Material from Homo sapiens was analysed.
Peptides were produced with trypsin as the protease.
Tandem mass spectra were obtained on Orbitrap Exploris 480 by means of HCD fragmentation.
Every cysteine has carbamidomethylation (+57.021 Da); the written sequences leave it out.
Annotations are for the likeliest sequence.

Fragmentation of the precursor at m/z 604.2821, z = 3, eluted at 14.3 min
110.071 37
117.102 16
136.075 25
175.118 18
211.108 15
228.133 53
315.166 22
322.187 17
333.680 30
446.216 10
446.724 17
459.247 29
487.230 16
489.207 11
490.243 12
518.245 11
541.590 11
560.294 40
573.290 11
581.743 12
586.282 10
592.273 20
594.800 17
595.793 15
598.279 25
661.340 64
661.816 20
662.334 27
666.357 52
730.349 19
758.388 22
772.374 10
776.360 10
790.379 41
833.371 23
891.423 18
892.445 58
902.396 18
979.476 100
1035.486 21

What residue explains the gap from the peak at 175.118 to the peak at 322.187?
Delta = 147.069; match: phenylalanine (F) (residue mass 147.068).

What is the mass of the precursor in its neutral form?
Neutral mass: 1809.824 Da; formula: (m/z − 1.00728) × 3.

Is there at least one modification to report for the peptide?
Modifications to report: none.

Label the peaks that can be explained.
175.12 y1; 322.19 y2; 459.25 y3; 560.29 y4; 661.34 y5; 790.38 y6; 891.42 y7; 446.22 y7^2; 1035.49 y9; 518.25 y9^2; 661.82 y12^2; 730.35 y13^2; 541.59 y14^3; 489.21 b4; 776.36 b7; 833.37 b8; 772.37 y6-18; 902.40 b9-18; 598.28 prec-18^3; 487.23 int(TTHF); 110.07 immonium H; 136.08 immonium Y

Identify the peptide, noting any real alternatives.
TSYHSSLGSTETTHFR
Certainty: high, 99%